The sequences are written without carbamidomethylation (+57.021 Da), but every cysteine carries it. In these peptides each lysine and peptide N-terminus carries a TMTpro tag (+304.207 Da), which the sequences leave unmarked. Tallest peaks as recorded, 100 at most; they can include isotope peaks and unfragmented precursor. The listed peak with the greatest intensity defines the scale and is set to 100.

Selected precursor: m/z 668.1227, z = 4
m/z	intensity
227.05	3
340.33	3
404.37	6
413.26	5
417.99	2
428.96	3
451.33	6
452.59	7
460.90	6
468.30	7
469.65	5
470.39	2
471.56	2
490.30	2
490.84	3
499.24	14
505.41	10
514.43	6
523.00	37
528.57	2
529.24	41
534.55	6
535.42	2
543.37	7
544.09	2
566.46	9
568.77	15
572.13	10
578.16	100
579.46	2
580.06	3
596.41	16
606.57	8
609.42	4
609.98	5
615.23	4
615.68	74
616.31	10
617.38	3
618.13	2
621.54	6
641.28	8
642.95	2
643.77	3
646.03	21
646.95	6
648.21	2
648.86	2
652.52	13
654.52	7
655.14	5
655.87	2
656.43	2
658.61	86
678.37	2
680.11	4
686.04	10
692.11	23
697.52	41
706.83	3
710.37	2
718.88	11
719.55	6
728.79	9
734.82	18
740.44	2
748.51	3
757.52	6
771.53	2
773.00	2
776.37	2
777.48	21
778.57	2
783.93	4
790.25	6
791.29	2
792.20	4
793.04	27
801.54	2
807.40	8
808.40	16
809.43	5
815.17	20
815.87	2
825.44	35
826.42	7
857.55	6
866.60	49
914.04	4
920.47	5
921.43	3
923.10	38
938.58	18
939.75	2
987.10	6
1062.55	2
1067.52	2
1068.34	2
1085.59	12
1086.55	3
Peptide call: PKPHSEAGTAFIQTQQLHA
Est. probability: 0.99
Modified residues: only the fixed ones | Molecular formula: C107[13C]14H191N29[15N]4O34 | Mass error: +1.3 ppm | Cleavages seen: 10 of 18 | Protein: Pyruvate kinase PKM (Pkm, P52480) | Species: Mus musculus | Measured neutral mass: 2668.462 Da | Specificity: one end was not made by the enzyme
Fragment annotation:
| m/z | ion |
|---|---|
| 340.33 | y3 |
| 468.30 | y4 |
| 596.41 | y5 |
| 697.52 | y6 |
| 825.44 | y7 |
| 938.58 | y8 |
| 1085.59 | y9 |
| 543.37 | y9^2 |
| 801.54 | y15^2 |
| 757.52 | b9^2 |
| 505.41 | b9^3 |
| 793.04 | b10^2 |
| 529.24 | b10^3 |
| 866.60 | b11^2 |
| 923.10 | b12^2 |
| 615.68 | b12^3 |
| 987.10 | b13^2 |
| 692.11 | b14^3 |
| 734.82 | b15^3 |
| 777.48 | b16^3 |
| 815.17 | b17^3 |
| 451.33 | y4-17 |
| 808.40 | y7-17 |
| 809.43 | y7-17 13C |
| 826.42 | y7 13C |
| 939.75 | y8 13C |
| 1086.55 | y9 13C |

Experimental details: Material from Mus musculus was analysed. Sample conditions: material: retina; mixed conditions: nine mouse strains at 4, 12 and 18 months, both sexes, plus pooled carrier channel. Protease for the digest: trypsin. Recorded with CID fragmentation (instrument: Orbitrap Eclipse). Fragment masses are of low resolution, good to about 0.5 m/z.